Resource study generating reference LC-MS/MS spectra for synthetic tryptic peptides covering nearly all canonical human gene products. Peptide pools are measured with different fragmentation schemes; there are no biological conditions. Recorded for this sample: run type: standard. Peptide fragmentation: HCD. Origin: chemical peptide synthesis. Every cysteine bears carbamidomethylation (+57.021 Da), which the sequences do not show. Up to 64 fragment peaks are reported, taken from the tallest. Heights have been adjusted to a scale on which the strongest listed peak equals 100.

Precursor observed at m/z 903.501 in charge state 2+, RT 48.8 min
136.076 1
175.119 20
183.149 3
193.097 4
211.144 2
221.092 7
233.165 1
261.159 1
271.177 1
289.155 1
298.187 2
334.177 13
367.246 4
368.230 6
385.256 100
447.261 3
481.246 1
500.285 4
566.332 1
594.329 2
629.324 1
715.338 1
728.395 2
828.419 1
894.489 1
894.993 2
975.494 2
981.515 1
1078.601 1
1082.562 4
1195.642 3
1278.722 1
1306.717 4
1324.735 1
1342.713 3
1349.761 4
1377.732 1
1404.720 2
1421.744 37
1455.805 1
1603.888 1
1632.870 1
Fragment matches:
* 175.119 = y1+ +R
* 385.256 = y3+ +PI
* 500.285 = y4+ +D
* 629.324 = y5+ +E
* 728.395 = y6+ +V
* 221.092 = b2+ +GY
* 334.177 = b3+ +L
* 447.261 = b4+ +L
* 594.329 = b5+ +F
* 1078.601 = b9+
* 1306.717 = b11+ +VE
* 1421.744 = b12+ +D
* 271.177 = y2-NH3+
* 367.246 = y3-H2O+
* 368.230 = y3-NH3+
* 981.515 = y8-NH3+
* 1082.562 = y9-NH3+
* 1195.642 = y10-NH3+
* 1342.713 = y11-NH3+
* 1455.805 = y12-NH3+
* 1404.720 = b12-NH3+
* 193.097 = a2+
* 566.332 = a5+
* 1278.722 = a11+
* 894.489 = parent-H2O++
* 894.993 = parent-NH3++
* 183.149 = int. PI-CO
* 211.144 = int. PI
* 233.165 = int. LF-CO
* 261.159 = int. LF
* 136.076 = immonium Y
Best match: GYLLFLTNRVEDPIR (99%)
Theoretical neutral mass: 1804.9836 Da | Share of listed intensity explained: 93%